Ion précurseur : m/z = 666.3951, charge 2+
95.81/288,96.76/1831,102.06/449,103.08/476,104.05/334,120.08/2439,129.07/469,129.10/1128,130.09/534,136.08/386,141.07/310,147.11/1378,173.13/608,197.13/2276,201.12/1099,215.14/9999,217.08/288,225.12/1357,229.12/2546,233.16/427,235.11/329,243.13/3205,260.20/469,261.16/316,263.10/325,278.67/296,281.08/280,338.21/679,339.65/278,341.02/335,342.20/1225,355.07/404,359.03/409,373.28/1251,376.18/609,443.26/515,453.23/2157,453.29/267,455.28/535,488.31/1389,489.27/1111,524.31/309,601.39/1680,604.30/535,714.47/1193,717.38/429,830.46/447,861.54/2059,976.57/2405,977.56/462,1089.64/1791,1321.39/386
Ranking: {"EILDFIIDLIK": 0.99}
Precursor mass error: +0.6 ppm
Share of listed intensity explained: 78%
Bonds covered: 9 of 10
Residues whose order the peaks leave open: E1-I2
Identified fragments: 215.14 = a2; 243.13 = b2; 229.12 = internal LD; 120.08 = imm F; 976.57 = y8; 453.23 = b4-18; 861.54 = y7; 1089.64 = y9; 601.39 = y5; 488.31 = y4; 147.11 = y1; 225.12 = b2-18; 373.28 = y3; 342.20 = internal ILD; 714.47 = y6; 129.10 = y1-18; 489.27 = internal ILDF; 201.12 = internal LD-28; 338.21 = b3-18; 376.18 = internal LDF; 455.28 = internal IIDL; 130.09 = y1-17; 260.20 = y2; 102.06 = a1; 233.16 = internal FI-28; 235.11 = internal DF-28; 263.10 = internal DF; 261.16 = internal FI

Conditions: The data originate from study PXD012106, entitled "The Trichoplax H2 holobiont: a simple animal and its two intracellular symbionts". The sample material stems from Trichoplax sp. H2. Conditions of this sample: material: whole animals. For digestion, trypsin was used. The measurements used Q Exactive as the mass spectrometer and HCD for fragmentation.